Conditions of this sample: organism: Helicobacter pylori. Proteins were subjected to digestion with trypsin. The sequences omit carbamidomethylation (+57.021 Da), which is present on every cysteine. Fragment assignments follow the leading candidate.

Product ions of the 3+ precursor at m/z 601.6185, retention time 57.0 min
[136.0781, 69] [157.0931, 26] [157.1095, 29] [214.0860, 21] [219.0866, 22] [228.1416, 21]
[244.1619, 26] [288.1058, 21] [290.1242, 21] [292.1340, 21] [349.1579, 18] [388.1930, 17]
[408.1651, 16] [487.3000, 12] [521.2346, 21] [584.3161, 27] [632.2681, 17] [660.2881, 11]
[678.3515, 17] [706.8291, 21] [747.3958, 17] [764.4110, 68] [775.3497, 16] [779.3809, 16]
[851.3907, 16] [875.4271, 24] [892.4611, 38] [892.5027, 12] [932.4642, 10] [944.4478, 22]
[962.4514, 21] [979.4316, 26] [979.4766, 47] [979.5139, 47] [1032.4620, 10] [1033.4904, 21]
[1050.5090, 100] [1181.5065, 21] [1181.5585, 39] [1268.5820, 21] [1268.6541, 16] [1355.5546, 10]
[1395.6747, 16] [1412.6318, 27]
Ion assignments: {"y2+": 244.1619, "y4+": 487.3000, "y6+": 764.4110, "y7+": 892.4611, "y8+": 979.5139, "y9+": 1050.5090, "y10+": 1181.5585, "y11+": 1268.5820, "y13+": 1412.6318, "y13++": 706.8291, "y5-NH3+": 584.3161, "y7-NH3+": 875.4271, "y8-NH3+": 962.4514, "y9-NH3+": 1033.4904, "Y immonium": 136.0781}
Ranking:
1. VGAYGSSMASQYNSRPK (prob. 99%)
Modified residues: none
Calculated monoisotopic mass: 1801.8417 Da
Precursor error: -4.5 ppm
Matched intensity: 50%
Cleavages seen: 9 of 16
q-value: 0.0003
Stretches of unproven order: V1-Y4, G5-S6, Y12-N13, S14-R15, P16-K17